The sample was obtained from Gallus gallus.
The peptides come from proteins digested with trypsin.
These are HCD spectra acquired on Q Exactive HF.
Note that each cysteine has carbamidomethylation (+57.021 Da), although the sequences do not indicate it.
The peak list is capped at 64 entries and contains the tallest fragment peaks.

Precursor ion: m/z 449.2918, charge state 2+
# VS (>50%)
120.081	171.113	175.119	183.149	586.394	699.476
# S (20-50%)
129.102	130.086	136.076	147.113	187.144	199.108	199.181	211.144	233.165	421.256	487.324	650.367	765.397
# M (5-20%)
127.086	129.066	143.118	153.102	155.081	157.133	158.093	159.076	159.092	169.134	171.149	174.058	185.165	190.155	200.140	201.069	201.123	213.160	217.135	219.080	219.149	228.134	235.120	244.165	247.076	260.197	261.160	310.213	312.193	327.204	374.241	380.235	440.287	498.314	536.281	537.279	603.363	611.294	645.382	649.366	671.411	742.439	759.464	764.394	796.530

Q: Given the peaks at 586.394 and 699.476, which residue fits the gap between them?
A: The gap equals 113.082 and corresponds to leucine or isoleucine (L/I), which has a residue mass of 113.084.

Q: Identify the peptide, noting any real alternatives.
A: {"TPLVLNLK": 0.99}

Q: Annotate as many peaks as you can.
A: 129.102 y1-18, 130.086 y1-17, 147.113 y1, 171.113 a2, 199.108 b2, 244.165 y4^2, 260.197 y2, 310.213 int PLV, 312.193 b3, 327.204 int VLN, 374.241 y3, 440.287 parent-18^2, 487.324 y4, 586.394 y5, 699.476 y6, 796.530 y7

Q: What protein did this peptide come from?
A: Cadherin-17 (CDH17, A0A8V0YEJ3), residues 650 to 657.

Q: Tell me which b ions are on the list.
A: b2 and b3.